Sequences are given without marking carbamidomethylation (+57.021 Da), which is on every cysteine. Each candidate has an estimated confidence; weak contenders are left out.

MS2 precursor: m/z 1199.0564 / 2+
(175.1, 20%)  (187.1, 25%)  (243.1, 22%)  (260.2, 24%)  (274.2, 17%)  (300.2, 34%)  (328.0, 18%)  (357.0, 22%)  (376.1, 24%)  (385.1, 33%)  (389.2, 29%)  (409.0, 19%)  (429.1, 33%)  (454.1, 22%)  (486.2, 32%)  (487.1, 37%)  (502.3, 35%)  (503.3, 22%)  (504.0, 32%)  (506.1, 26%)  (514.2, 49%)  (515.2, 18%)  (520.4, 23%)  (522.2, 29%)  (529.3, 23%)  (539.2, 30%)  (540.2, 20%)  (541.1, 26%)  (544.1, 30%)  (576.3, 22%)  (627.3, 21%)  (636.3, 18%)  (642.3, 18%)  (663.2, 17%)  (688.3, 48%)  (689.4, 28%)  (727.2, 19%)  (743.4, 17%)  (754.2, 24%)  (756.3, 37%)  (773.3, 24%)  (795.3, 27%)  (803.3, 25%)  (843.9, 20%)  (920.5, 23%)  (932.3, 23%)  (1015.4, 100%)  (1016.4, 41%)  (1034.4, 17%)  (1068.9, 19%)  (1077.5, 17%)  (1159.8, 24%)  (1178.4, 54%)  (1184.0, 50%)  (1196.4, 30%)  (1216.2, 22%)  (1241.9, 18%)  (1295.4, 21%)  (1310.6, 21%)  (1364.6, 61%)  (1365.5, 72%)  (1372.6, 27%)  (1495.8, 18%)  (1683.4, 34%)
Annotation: y2+ +LK 260.2 | y3+ +E 389.2 | y4+ +I 502.3 | y6+ +GE 688.3 | y7+ +D 803.3 | y9+ +PD 1015.4 | y10+ +Y 1178.4 | y12+ +GE 1364.6 | b5+ 522.2 | b9+ 920.5 | y2-NH3+ 243.1 | b5-H2O+ 504.0 | y6+ M+1 689.4 | y9+ M+1 1016.4
Candidates:
1) TM[Oxidation]SEGVGELIGEYPDDGEIELK, probability 90%
Chemical formula: C102H161N23O41S
Calculated mass: 2396.0941 Da
Error: +1.7 ppm
Explained intensity: 30%
Bond coverage: 10 of 21
From protein: SPFH domain, Band 7 family protein (Tery_4181, Q10X38)
Observed mass: 2396.098 Da
Residues whose order the peaks leave open: T1-G5, V6-L9, G11-E12, P14-D15, G17-E18, L21-K22

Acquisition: The sample was taken from Trichodesmium erythraeum IMS101. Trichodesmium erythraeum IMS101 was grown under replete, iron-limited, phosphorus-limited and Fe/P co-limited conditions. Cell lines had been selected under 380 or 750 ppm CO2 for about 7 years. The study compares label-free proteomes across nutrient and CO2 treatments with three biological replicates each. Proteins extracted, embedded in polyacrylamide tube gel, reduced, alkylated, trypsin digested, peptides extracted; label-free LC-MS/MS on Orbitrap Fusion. Experimental condition: strain: IMS101. Digestion enzyme: trypsin. The instrument was Orbitrap Fusion. Fragment tolerance: 0.5 m/z.